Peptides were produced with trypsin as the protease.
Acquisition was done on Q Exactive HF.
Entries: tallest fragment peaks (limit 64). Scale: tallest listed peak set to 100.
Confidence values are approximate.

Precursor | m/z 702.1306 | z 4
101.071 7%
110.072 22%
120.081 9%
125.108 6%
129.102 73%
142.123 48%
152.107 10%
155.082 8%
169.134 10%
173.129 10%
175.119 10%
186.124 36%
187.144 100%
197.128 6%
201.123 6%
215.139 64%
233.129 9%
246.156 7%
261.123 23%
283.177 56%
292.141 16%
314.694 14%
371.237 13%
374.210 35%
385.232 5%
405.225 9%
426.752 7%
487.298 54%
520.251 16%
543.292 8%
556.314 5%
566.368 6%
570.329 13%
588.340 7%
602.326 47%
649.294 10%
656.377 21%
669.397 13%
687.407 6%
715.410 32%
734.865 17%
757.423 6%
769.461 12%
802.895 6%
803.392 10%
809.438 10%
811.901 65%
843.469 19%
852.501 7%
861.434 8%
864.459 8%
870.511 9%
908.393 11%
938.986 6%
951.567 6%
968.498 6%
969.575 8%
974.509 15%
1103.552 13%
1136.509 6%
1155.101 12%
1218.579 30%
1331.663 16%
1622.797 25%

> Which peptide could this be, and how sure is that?
ITPGKPYILTVPGHLDEMQLDIQAR, 99%

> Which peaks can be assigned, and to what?
y1 (175.119), y2 (246.156), y4 (487.298), y5 (602.326), y6 (715.410), y7 (843.469), y8 (974.509), y9 (1103.552), y10 (1218.579), y11 (1331.663), y12(2+) (734.865), y14 (1622.797), y14(2+) (811.901), y15(2+) (861.434), y17(2+) (968.498), y20(2+) (1155.101), y23(3+) (864.459), b2 (215.139), b7 (757.423), b8 (870.511), b13(2+) (669.397), y14-H2O(2+) (802.895), y14-NH3(2+) (803.392), b2-H2O (197.128), b8-H2O (852.501), b8-H2O(2+) (426.752), a2 (187.144), internal PG (155.082), internal TV-CO (173.129), internal GK (186.124), internal TV (201.123), internal PY-CO (233.129), internal PY (261.123), internal PGK (283.177), internal PGH (292.141), internal PYI (374.210), internal PGHL (405.225), internal PGHLD (520.251), internal PGKPY (543.292), internal PYILT (588.340), internal PGHLDE (649.294), internal PGKPYI (656.377), internal PYILTV (687.407), Q immonium (101.071), H immonium (110.072)

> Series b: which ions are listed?
b2, b7, b8 and b13.